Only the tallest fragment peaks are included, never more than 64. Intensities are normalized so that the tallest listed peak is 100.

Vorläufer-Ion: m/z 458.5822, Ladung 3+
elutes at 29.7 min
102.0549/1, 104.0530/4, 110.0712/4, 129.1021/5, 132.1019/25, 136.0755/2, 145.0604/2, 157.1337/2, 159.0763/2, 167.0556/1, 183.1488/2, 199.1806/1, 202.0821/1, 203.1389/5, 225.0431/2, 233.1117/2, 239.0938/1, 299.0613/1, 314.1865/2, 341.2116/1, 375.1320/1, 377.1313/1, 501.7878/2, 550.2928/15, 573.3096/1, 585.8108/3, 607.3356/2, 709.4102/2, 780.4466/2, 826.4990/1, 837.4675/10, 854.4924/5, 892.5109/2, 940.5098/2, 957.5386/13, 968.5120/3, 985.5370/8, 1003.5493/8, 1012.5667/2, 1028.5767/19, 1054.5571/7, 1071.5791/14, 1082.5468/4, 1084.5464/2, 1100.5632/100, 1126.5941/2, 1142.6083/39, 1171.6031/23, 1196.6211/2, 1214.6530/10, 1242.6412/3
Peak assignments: {"y1": 132.1019, "y2": 203.1389, "b2": 145.0604, "b3": 202.0821, "b6²⁺": 314.1865, "b9": 854.4924, "b10": 985.5370, "b11": 1100.5632, "b12": 1171.6031, "b13": 1242.6412, "b7-NH3": 709.4102, "b8-NH3": 780.4466, "b9-NH3": 837.4675, "b10-NH3": 968.5120, "b11-H2O": 1082.5468, "a9": 826.4990, "a10": 957.5386, "internal-AGMN(+0.98)": 375.1320, "immonium M": 104.0530}
Likeliest peptide: SGGIRRVAGMN(+0.98)AAL
Confidence: 50%
Competing matches: something else (confidence 50%)
Measured neutral mass: 1372.725 Da

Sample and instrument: The sample derives from Pseudomonas aeruginosa PAO1. Sample details: strain: MPAO1; extract: in-gel protease digest. enzyme=chymotrypsin. The mass spectrometer was Q Exactive HF.